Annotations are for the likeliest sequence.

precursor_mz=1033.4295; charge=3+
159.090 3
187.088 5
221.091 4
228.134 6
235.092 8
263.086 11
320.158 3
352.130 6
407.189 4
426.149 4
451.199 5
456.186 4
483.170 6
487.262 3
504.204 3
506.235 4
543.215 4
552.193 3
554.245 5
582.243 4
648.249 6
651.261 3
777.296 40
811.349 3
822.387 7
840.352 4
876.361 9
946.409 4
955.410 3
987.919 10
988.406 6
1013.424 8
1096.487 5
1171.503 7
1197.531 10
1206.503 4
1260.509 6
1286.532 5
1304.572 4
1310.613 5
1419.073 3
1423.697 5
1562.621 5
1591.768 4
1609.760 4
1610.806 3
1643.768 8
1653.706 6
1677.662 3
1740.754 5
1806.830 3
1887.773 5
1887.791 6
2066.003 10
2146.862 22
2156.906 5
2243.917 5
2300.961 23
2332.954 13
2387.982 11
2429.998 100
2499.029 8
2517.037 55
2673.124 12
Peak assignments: 777.296 y(4); 876.361 y(5) +V; 1013.424 y(6) +H; 1171.503 y(8) +SA; 1286.532 y(9) +D; 1562.621 y(11) +FE; 1677.662 y(12) +D; 1887.791 y(14) +PI; 987.919 y(15)(2+) +S; 2146.862 y(17) +GD; 2332.954 y(18) +W; 2429.998 y(19) +P; 2517.037 y(20) +S; 2673.124 y(22) +GV; 263.086 b(2) +MM; 426.149 b(3) +Y; 483.170 b(4) +G; 582.243 b(5) +V; 1206.503 y(19)-H2O(2+); 2499.029 y(20)-H2O; 651.261 b(6)-H2O; 235.092 a(2); 554.245 a(5); 221.091 YG internal; 320.158 YGV internal; 352.130 MYG internal; 407.189 YGVS internal; 451.199 MYGV internal; 456.186 PWGD internal; 543.215 PWGDS internal; 159.090 immonium W
Likeliest peptide: MMYGVSPWGDSPIDFEDSAHVPC(+305.07)PR
Conf.: 85%
Chemical formula: C133H192N34O44S4 | Precursor error: -1.5 ppm | Explained intensity: 67% | Backbone bonds with an ion: 16 of 24 | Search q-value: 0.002 | Protein match: Acetyl-CoA carboxylase 1 (ACACA, Q13085) | Protein positions: 478-502 | Species: Homo sapiens | Precursor neutral mass: 3097.267 Da | Order not fixed by the main ion series: G9-D10, P12-I13, F15-E16, S18-A19, P22-R25

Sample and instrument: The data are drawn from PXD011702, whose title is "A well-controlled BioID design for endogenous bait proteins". Source species: Homo sapiens. Sample conditions: strain: HCT116; material: cells; treatment: doxorubicin and biotin; dose: doxorubicin 1 µM; biotin 50 µM; time: 24 h; medium: McCoy's 5A with dialyzed FBS; extract: streptavidin enrichment of biotinylated proteins. For digestion, trypsin was used. Tandem mass spectra were obtained on Q Exactive. Fragment peaks have been charge-reduced to 1+ wherever their charge could be determined.